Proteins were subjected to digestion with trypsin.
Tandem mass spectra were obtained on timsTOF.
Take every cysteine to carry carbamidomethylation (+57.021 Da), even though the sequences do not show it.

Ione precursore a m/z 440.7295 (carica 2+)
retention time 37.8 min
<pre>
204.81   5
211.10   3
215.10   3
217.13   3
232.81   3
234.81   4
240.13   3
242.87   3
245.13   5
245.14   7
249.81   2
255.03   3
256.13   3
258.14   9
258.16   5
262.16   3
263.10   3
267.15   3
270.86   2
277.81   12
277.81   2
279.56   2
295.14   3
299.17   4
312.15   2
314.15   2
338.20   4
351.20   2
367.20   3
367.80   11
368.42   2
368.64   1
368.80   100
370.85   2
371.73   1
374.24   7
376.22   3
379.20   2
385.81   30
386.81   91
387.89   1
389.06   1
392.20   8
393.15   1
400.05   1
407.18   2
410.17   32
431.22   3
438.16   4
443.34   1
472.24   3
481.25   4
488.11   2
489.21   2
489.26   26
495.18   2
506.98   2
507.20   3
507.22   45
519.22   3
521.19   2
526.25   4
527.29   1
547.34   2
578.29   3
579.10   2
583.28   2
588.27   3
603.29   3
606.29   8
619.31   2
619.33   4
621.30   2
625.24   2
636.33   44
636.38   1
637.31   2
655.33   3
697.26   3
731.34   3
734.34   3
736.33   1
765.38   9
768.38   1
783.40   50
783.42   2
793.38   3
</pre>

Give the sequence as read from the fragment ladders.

Precursor neutral mass is 879.444 Da (m/z 440.7295, charge state 2+).

y ladder as read from the C-terminus, with water plus a proton (19.018) as the base:
y ion 374.24: +355.22 = an unassigned stretch
y ion 489.26: +115.02 = D
y ion 636.33: +147.07 = F
y ion 783.40: +147.07 = F
What is left from the last y ion to MH+: 97.05 = P

In the b series, reading runs from the N-terminus and begins at a proton (1.007):
b2 245.13: +244.12 = a gap (could be F + P, or L/I + M, in either order)
b3 392.20: +147.07 = F
b4 507.22: +115.02 = D
b5 606.29: +99.07 = V
b6 734.34: +128.05 = Q
Last b ion to whole peptide (MH+, less water): 128.10 = K

Assigned peptide PFFDVQK, theoretical mass 879.449 Da.

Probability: 99%
Peak labels: 374.24: y3, 489.26: y4, 245.14: y4(2+), 636.33: y5, 783.40: y6, 245.13: b2, 392.20: b3, 507.22: b4, 606.29: b5, 734.34: b6, 258.14: y2-NH3, 472.24: y4-NH3, 619.31: y5-NH3, 765.38: y6-H2O, 489.21: b4-H2O, 588.27: b5-H2O, 217.13: a2, 578.29: a5, 410.17: FFD internal